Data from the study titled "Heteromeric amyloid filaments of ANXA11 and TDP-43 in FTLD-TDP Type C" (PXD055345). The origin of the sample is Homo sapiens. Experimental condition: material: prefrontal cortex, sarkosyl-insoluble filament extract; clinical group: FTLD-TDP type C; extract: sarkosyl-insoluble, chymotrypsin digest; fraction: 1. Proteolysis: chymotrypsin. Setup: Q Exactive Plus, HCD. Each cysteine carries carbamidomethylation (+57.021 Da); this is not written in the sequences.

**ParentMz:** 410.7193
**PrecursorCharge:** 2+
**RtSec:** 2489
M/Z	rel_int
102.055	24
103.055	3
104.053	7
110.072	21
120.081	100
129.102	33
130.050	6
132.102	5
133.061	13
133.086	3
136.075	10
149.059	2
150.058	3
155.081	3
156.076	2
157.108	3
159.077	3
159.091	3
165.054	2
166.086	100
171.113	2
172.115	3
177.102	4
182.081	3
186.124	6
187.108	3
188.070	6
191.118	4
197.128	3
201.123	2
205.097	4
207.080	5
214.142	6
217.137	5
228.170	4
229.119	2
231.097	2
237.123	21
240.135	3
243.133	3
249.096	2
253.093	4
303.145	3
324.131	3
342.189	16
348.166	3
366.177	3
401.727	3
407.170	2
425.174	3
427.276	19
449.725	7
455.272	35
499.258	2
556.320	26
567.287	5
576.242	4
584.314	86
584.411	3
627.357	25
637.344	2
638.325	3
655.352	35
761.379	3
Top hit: RANIEAF
Estimated confidence: good, 85%
Runners-up: RGQELAF [speculative, 10%]
PTMs: none; Chemical formula: C36H57N11O11; Precursor mass error: +0.2 ppm; Backbone bonds with an ion: 4 of 6; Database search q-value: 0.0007; Precursor neutral mass: 819.424 Da
Ions assigned, assuming the first:
imm. F: 120.081
y1: 166.086
b5: 584.314
b6: 655.352
b4: 455.272
a5: 556.320
a6: 627.357
imm. E: 102.055
y2: 237.123
a4: 427.276
b3: 342.189
b5-NH3: 567.287
IE internal: 243.133
b6-NH3: 638.325
b6-H2O: 637.344